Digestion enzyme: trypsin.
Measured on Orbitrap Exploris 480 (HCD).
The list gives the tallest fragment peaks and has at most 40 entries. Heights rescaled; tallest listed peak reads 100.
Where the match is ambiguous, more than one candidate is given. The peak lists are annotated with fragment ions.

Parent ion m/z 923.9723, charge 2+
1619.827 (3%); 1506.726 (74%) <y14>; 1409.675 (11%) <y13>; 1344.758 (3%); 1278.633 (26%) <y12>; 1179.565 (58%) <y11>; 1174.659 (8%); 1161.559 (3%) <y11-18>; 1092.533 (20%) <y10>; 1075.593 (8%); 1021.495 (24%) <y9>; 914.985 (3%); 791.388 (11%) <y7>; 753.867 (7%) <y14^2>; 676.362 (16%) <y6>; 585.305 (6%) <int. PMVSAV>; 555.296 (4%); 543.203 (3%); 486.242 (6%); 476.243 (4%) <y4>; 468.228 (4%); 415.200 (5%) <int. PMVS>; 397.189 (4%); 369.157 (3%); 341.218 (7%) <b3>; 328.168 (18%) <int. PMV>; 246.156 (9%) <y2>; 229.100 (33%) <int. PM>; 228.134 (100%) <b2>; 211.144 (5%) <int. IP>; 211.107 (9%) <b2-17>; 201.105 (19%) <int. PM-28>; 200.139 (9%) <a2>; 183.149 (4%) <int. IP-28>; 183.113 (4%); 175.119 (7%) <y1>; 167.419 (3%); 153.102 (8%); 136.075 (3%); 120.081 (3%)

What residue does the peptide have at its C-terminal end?
Arginine, R.

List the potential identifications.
{"INIPMVSAVMDTVTEAR": "confident, 99%"}

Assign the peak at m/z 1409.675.
The ion y13 accounts for m/z 1409.675: the last 13 residues (MVSAVMDTVTEAR), charge 1+.